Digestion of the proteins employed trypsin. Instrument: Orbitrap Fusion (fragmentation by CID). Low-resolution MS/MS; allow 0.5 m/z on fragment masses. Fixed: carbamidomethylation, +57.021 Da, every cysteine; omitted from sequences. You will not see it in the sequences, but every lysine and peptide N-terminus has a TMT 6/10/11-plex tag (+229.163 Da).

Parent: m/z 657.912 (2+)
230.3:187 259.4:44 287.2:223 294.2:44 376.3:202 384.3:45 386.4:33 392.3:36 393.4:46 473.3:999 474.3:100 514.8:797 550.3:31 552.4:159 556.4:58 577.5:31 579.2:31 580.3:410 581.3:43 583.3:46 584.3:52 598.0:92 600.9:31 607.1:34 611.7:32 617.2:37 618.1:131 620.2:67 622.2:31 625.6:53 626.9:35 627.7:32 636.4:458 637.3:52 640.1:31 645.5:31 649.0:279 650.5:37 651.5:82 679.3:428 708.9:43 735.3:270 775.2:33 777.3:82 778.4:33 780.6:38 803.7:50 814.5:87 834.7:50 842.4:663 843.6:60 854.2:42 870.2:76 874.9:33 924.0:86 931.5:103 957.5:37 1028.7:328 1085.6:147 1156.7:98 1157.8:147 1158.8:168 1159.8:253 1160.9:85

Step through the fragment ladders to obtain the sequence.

The precursor has m/z 657.912 and charge 2+, which gives a neutral mass of 1313.809 Da.

Here is the y series, read from the C-terminus and starting from water plus a proton (19.018):
y1 376.3: +357.3 = K(+229.16)
y2 473.3: +97.0 = P
y3 636.4: +163.1 = Y
y4 735.3: +98.9 = V
y6 931.5: +196.2 = a gap (could be P + V, in either order)
y7 1028.7: +97.2 = P
Last y -> MH+ (whole peptide): 286.1 = G with the terminal +229.16

In the b series, reading runs from the N-terminus and begins at a proton (1.007):
b1 287.2: +286.2 = G with the terminal +229.16
b2 384.3: +97.1 = P
b4 580.3: +196.0 = a gap (could be P + V, in either order)
b5 679.3: +99.0 = V
b6 842.4: +163.1 = Y
Gap from the last b ion to MH+ - H2O: 454.4 = a gap (could be K(+229.16) + P, in either order)

Putting the steps together: GP[196.0]VYPK. This is not a full sequence.

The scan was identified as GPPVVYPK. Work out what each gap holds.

- PV: calculated 196.121, observed 196.0
Total: 1313.811 Da calculated, 1313.809 Da from the precursor.

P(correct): 99%
Explained peaks: 376.3 y1+ | 473.3 y2+ | 636.4 y3+ | 735.3 y4+ | 931.5 y6+ | 1028.7 y7+ | 514.8 y7++ | 287.2 b1+ | 384.3 b2+ | 580.3 b4+ | 679.3 b5+ | 842.4 b6+ | 814.5 a6+ | 649.0 parent-H2O++ | 474.3 y2+ iso1 | 581.3 b4+ iso1 | 637.3 y3+ iso1